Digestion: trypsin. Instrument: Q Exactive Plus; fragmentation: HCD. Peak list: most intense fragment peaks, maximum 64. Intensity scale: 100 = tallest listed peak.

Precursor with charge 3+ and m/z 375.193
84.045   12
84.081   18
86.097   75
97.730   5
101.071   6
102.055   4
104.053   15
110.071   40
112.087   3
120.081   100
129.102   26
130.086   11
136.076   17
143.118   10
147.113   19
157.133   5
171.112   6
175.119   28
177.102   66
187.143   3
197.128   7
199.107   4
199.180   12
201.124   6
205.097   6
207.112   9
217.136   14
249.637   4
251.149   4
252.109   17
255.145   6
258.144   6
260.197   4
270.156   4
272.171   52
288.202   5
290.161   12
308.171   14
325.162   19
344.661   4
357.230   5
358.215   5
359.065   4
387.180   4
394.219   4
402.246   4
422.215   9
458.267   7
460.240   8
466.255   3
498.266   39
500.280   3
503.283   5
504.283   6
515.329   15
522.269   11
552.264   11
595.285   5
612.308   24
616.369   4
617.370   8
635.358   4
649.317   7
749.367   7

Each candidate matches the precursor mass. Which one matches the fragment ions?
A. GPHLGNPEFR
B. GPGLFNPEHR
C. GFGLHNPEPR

Which one? C, GFGLHNPEPR.

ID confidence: near certain
Fragment assignments: immonium E-H2O (84.045), immonium L/I (86.097), immonium E (102.055), immonium H (110.071), immonium R-NH3 (112.087), immonium F (120.081), internal-GL-CO (143.118), internal-GL (171.112), y1 (175.119), a2 (177.102), b2 (205.097), y4++ (249.637), internal-LH (251.149), internal-HN (252.109), y2-NH3 (255.145), y2 (272.171), internal-GLH (308.171), internal-GLHN (422.215), y8++ (460.240), y4 (498.266), y5-NH3 (595.285), y5 (612.308), y6 (749.367)